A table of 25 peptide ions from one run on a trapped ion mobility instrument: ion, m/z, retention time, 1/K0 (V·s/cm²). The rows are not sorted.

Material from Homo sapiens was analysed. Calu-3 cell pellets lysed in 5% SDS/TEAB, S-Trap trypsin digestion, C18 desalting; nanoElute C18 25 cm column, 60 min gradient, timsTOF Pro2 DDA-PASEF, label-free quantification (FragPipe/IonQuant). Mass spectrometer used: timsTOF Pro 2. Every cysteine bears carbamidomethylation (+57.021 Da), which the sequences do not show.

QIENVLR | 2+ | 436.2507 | 21.5 min | 0.793
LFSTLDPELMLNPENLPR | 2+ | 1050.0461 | 52.7 min | 1.226
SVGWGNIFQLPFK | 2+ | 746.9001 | 53.2 min | 1.013
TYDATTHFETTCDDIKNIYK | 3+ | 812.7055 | 34.1 min | 1.005
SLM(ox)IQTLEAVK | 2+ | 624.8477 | 40.0 min | 0.938
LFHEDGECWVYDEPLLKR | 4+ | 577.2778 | 40.5 min | 0.853
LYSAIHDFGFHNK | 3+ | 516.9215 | 28.8 min | 0.806
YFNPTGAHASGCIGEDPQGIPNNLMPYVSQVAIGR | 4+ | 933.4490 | 48.1 min | 1.048
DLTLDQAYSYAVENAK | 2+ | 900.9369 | 44.5 min | 1.158
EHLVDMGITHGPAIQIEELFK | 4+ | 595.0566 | 47.9 min | 0.878
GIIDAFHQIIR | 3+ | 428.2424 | 44.1 min | 0.786
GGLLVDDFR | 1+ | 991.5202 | 39.4 min | 1.285
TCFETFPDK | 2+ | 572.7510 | 27.2 min | 0.866
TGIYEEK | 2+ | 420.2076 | 12.0 min | 0.776
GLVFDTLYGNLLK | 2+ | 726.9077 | 51.5 min | 1.044
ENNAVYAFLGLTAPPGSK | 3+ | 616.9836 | 49.0 min | 0.913
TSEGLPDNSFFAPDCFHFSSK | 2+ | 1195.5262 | 46.6 min | 1.261
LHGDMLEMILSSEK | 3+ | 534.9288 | 44.7 min | 0.832
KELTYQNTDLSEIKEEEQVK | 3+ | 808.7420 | 29.3 min | 1.035
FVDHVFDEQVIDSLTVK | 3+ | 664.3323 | 45.7 min | 0.879
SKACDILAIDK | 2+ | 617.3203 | 45.8 min | 0.929
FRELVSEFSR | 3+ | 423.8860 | 29.7 min | 0.768
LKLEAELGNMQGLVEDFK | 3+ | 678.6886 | 47.9 min | 0.922
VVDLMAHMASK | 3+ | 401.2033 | 27.2 min | 0.757
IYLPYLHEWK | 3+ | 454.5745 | 41.0 min | 0.778